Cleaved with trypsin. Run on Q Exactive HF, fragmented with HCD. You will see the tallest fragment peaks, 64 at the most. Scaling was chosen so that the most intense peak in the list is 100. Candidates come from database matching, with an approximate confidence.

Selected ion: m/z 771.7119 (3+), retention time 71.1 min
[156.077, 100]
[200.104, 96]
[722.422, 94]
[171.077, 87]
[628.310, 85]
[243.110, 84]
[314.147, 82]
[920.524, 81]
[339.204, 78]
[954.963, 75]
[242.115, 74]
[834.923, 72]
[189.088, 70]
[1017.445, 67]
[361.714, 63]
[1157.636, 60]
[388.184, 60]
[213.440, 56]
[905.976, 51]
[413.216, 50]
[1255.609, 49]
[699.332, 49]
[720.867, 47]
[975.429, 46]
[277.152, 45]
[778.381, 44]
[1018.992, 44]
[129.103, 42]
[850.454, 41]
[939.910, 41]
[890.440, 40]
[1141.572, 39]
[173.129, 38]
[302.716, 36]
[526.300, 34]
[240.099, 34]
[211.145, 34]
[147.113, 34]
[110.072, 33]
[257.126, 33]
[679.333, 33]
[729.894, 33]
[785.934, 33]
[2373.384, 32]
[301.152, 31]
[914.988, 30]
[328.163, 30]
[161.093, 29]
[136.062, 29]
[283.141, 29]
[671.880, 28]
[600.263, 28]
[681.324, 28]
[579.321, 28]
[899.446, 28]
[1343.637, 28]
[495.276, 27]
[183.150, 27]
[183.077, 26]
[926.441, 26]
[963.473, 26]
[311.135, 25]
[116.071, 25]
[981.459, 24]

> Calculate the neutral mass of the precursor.
Evaluating 3 × (m/z − 1.00728) gives 2312.114 Da.

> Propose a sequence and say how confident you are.
1) STAQQELDGKPAS[Phospho]PTPVIVASH | 0.99

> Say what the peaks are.
y1 156.077
int. AQ 200.104
y7 722.422
b2-H2O 171.077
y12^2 628.310
y2 243.110
y3 314.147
y9 920.524
y18-NH3^2 954.963
b3-H2O 242.115
y16^2 834.923
b2 189.088
y7^2 361.714
y12-H3PO4 1157.636
b4 388.184
y4 413.216
y12 1255.609
y14^2 720.867
y15^2 778.381
y19-NH3^2 1018.992
y17-H3PO4^2 850.454
y17-H2O^2 890.440
y5 526.300
imm(H) 110.072
int. QQ 257.126
y16-H3PO4^2 785.934
int. TAQ 301.152
int. AQQ 328.163
a2 161.093
int. TAQ-H2O 283.141
y14-H3PO4^2 671.880
y12-H3PO4^2 579.321
y17^2 899.446
y10-H3PO4^2 495.276
y18^2 963.473

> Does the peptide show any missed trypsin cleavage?
Missed sites: 0.